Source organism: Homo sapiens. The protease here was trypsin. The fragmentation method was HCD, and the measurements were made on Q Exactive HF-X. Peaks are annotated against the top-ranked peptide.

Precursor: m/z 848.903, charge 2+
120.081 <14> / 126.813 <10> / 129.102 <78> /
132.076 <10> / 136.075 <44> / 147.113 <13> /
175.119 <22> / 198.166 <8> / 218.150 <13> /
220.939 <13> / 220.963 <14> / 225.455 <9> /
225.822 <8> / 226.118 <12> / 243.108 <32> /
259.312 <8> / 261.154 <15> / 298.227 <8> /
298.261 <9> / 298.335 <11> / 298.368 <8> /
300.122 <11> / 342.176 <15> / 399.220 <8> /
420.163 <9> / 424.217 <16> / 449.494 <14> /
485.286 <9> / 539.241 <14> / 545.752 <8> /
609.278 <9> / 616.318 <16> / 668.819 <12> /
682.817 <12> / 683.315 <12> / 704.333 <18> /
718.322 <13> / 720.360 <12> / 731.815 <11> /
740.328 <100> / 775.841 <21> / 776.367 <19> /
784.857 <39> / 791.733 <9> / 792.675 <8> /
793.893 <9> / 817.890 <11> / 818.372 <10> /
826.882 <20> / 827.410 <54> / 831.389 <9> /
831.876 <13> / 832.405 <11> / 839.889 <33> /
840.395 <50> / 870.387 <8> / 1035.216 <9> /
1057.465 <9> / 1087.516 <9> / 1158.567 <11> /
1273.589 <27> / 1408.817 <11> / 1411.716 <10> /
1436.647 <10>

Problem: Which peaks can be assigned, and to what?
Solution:
  147.11 y1
  261.15 y2
  424.22 y3
  539.24 y4
  870.39 y7
  616.32 b5
  827.41 b7
  1087.52 b9
  1158.57 b10
  1273.59 b11
  1436.65 b12
  775.84 b13^2
  129.10 y1-18
  839.89 parent-18^2
  840.40 parent-17^2
  120.08 imm(F)
  136.08 imm(Y)

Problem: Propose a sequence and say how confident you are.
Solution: {"(ac)-AQRAFPNPYADYNK": "high"}